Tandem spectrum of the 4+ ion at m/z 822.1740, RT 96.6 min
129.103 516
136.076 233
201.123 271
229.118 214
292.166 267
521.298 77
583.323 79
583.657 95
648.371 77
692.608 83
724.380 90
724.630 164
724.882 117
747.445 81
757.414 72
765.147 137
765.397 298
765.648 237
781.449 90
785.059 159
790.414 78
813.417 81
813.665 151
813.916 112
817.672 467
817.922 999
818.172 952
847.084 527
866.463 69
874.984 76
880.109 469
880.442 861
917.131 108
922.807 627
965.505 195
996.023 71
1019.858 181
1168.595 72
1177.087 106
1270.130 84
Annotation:
817.922,prec-NH3^4
818.172,prec-NH3^4 M+1
880.442,y22^3 M+1
922.807,y23^3
847.084,y21^3
880.109,y22^3
817.672,prec-H2O^4
765.397,y25^4 M+1
201.123,a2
292.166,int(YK)
765.648,y25^4 M+2
136.076,Imm-Y
229.118,b2
965.505,y24^3
1019.858,y25^3
724.630,y24^4 M+1
785.059,y20^3
765.147,y25^4
724.882,y24^4 M+2
1177.087,y20^2
583.657,y15^3 M+1
724.380,y24^4
781.449,y13^2
1270.130,y21^2
747.445,b6
583.323,y15^3
648.371,b5
521.298,y13^3
996.023,y17^2
Hits:
  EVYKKVWC(cam)TTNEGEPMRIVYRMRGLLG, fairly high
Modified residues: carbamidomethylation on C8
Elemental formula: C145H233N41O40S3
Monoisotopic mass: 3284.6621 Da
Precursor mass error: +1.5 ppm
Cleavages seen: 9 of 26
Peptide ends: one end was not made by the enzyme
Order not shown by the fragments: E1-V2, C8-T10, N11-E12, G13-E14, P15-G27

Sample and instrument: Proteins were proteolysed with Asp-N. The fragmentation method was HCD, and the measurements were made on Orbitrap Exploris 480.